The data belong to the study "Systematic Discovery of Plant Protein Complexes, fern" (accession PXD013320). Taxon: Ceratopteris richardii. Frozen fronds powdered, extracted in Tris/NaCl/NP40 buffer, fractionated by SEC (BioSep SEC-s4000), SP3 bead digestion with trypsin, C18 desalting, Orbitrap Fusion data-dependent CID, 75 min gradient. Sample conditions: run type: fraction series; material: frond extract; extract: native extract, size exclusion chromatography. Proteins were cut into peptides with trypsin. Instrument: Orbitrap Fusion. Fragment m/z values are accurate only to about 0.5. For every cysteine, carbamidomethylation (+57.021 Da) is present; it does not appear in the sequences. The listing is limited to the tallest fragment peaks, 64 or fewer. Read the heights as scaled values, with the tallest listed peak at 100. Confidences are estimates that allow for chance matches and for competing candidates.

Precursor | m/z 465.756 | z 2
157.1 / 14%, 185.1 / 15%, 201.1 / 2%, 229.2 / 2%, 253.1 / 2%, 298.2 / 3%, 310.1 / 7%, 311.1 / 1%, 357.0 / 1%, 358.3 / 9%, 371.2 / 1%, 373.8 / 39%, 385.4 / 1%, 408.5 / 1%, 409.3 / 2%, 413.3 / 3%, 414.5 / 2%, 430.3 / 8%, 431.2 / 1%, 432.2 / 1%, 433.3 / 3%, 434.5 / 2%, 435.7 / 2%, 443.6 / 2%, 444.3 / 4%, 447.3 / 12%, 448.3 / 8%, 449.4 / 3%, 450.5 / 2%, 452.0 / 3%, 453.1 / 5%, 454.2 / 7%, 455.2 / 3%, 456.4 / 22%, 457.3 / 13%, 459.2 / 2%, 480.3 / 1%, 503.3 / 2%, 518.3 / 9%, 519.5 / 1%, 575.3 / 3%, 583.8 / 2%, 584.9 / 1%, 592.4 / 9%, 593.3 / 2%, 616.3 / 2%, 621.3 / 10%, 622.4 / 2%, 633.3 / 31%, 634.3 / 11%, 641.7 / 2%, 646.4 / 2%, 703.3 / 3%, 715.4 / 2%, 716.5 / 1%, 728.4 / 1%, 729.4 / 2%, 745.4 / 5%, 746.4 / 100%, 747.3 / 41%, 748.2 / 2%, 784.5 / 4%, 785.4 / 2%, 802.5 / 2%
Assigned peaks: 310.1 = y2, 447.3 = y3, 518.3 = y4, 633.3 = y5, 746.4 = y6, 373.8 = y6++, 430.3 = y7++, 185.1 = b2, 298.2 = b3, 413.3 = b4, 621.3 = b6, 784.5 = b7, 157.1 = a2, 622.4 = b6 M+1, 634.3 = y5 M+1, 747.3 = y6 M+1, 785.4 = b7 M+1
Potential peptides:
- AIIDAHYK	0.99
Formula: C43H67N11O12 | Theoretical neutral mass: 929.4971 Da | Bond coverage: 7 of 7 | Order taken from the database: none